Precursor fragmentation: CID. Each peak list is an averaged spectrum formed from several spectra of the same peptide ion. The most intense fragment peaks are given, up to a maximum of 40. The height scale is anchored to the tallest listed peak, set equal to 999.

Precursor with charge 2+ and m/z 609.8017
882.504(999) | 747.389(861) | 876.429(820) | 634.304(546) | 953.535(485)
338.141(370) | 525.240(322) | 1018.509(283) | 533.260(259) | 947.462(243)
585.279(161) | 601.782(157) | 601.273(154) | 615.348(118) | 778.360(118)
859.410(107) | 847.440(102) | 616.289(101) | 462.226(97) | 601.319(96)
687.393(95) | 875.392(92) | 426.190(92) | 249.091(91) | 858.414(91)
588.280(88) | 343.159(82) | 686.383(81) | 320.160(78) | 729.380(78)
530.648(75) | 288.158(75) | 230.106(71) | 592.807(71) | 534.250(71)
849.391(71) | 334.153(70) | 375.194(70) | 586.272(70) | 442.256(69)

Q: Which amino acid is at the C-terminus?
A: The residue is arginine (R).

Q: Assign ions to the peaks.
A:
230.106	int(ASA)
343.159	b4
375.194	y3
462.226	y4
533.260	y5
585.279	b6
586.272	b6 iso1
601.273	prec-NH3++
601.782	prec-NH3++ iso1
616.289	y6-H2O
634.304	y6
729.380	y7-H2O
747.389	y7
858.414	y8-H2O
859.410	y8-NH3
876.429	y8
947.462	y9
1018.509	y10

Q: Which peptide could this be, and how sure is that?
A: AEAAELTASAER
Confidence: 99%